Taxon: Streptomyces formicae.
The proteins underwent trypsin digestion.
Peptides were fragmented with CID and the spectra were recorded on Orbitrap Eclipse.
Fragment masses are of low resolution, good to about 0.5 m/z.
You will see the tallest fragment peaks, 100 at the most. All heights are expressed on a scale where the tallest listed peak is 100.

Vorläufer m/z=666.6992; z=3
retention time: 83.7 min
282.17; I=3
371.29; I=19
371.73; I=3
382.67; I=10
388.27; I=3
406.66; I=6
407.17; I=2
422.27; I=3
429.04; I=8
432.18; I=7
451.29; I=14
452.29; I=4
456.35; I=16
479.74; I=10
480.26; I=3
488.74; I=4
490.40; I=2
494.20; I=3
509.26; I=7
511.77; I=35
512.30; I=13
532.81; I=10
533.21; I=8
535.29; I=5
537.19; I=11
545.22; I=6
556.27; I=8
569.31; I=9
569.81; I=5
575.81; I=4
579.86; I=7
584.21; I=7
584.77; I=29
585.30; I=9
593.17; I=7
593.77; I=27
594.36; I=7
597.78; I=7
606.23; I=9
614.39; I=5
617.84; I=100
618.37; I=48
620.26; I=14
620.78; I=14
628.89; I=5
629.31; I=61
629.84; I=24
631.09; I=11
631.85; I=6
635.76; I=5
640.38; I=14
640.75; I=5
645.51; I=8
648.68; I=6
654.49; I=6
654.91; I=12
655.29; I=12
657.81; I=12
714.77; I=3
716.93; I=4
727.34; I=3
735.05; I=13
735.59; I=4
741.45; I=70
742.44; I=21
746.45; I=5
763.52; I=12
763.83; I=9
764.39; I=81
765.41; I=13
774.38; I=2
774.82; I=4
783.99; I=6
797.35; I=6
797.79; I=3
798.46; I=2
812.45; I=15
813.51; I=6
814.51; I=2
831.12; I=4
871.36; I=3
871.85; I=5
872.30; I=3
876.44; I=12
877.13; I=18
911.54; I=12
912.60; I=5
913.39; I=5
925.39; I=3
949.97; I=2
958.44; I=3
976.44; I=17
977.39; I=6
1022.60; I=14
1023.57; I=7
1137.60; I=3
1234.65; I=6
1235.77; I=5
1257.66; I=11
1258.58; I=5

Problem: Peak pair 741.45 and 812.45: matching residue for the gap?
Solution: The residue matching the gap of 71.00 is alanine (A), residue mass 71.04.

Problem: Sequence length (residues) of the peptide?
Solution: 16 residues in total.

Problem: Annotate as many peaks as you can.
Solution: y4 432.18; y5 545.22; y7 741.45; y7++ 371.29; y8 812.45; y10 1022.60; y10++ 511.77; y11 1137.60; y11++ 569.31; y12 1234.65; y12++ 617.84; b2 535.29; b4 764.39; b4++ 382.67; b6 976.44; b8++ 593.77; b9 1257.66; b9++ 629.31; b11++ 727.34; b12++ 783.99; b14++ 877.13; b6-H2O 958.44; b8-H2O++ 584.77; y7 isotope 742.44; b4 isotope 765.41; y8 isotope 813.51; b6 isotope 977.39; y10 isotope 1023.57; y12 isotope 1235.77; b9 isotope 1258.58

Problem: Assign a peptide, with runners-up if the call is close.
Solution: (tmtpro)-TEQTPDPLAPVLDAAR (prob. 99%)

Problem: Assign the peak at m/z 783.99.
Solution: The annotation at m/z 783.99 is b12++, which stands for the first 12 residues (TEQTPDPLAPVL), charge 2+.

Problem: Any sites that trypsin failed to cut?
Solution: No missed sites.

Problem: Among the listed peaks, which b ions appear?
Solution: b2, b4, b6, b8, b9, b11, b12 and b14.

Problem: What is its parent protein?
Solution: Barstar (barnase inhibitor) domain-containing protein (KY5_1243c, A0A291Q3F7), residues 2 to 17.